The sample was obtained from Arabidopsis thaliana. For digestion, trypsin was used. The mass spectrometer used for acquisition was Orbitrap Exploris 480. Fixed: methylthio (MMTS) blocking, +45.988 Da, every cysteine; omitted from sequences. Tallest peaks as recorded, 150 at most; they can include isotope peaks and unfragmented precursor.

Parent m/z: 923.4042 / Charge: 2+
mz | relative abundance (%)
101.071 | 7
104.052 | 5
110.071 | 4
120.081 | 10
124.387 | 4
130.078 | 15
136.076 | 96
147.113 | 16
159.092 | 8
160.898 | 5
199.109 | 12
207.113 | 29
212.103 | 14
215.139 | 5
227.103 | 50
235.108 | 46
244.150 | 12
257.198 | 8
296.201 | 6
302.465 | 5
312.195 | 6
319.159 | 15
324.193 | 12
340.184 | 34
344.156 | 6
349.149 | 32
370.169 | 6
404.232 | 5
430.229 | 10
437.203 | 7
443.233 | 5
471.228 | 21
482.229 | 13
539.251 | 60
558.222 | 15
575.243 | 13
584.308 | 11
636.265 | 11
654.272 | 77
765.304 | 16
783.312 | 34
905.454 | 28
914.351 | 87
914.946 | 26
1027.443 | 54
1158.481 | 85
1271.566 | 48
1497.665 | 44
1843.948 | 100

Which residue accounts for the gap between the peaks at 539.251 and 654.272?
The observed gap, 115.021, agrees with the residue mass of asparagine (N) with deamidation, 115.027.

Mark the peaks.
m/z 147.11: y1 +K
m/z 319.16: y3 +GD
m/z 482.23: y4 +Y
m/z 539.25: y5 +G
m/z 654.27: y6 +N[Deamidated]
m/z 783.31: y7 +E
m/z 914.35: y8 +M
m/z 1027.44: y9 +I
m/z 1158.48: y10 +M
m/z 1271.57: y11 +I
m/z 1497.67: y13 +PE
m/z 235.11: b2 +YA
m/z 349.15: b3 +N
m/z 575.24: b5 +PE
m/z 636.27: y6-H2O
m/z 765.30: y7-H2O
m/z 558.22: b5-NH3
m/z 207.11: a2
m/z 199.11: int. PE-CO
m/z 212.10: int. NP
m/z 227.10: int. PE
m/z 471.23: int. PEIM
m/z 584.31: int. PEIMI
m/z 104.05: M immonium
m/z 136.08: Y immonium

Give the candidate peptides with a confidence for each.
1. YANPEIMIMEN[Deamidated]GYGDK, firm, 99%

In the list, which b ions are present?
b2, b3 and b5.

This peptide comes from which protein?
Beta-glucosidase 21 (BGLU21, Q9C525), residues 409 to 424; the same sequence is also encoded elsewhere (other genes: 4).

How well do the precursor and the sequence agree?
The mass error is -1.2 ppm, as the calculated m/z is 923.4053.

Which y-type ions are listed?
y1, y3, y4, y5, y6, y7, y8, y9, y10, y11 and y13.